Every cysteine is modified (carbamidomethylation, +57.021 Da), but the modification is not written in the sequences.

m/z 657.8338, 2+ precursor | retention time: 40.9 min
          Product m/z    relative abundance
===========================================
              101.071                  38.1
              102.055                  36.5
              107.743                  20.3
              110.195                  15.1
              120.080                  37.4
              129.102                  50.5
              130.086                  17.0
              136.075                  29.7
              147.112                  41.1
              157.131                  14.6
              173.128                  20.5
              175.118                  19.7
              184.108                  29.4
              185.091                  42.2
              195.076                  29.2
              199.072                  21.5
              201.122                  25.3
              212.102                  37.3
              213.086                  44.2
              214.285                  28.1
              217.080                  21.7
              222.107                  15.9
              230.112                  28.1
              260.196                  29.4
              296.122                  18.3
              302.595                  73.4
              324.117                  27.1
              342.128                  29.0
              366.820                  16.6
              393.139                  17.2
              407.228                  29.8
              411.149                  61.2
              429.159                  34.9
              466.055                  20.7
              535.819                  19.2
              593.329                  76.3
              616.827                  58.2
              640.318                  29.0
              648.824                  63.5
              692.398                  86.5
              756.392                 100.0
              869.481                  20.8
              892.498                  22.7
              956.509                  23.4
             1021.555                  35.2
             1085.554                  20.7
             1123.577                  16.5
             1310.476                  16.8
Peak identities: 147.112: y1 +K, 260.196: y2 +I, 407.228: y3 +M[+15.9949], 756.392: y6 +VSY, 869.481: y7 +I, 956.509: y8 +S, 1085.554: y9 +E, 230.112: b2 +QT, 129.102: y1-H2O, 130.086: y1-NH3, 593.329: y5-CH4SO, 692.398: y6-CH4SO, 1021.555: y9-CH4SO, 212.102: b2-H2O, 213.086: b2-NH3, 342.128: b3-NH3, 429.159: b4-NH3, 640.318: b6-H2O, 101.071: a1, 648.824: precursor-H2O(2+), 102.055: Imm-E, 136.075: Imm-Y
Top candidate: QTESIVSYM[+15.9949]IK (very high, 99%)
Mass error: -0.5 ppm
Explained intensity: 56%
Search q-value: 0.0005
From protein: Protein disulfide-isomerase (ASPBRDRAFT_191653, A0A1L9UUR7)
Location: 118-128
Organism: Aspergillus brasiliensis
Order not shown by the fragments: Q1-T2, V6-Y8

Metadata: This one is from Aspergillus brasiliensis CBS 101740. Protein cleavage by trypsin. Data acquired on Q Exactive HF.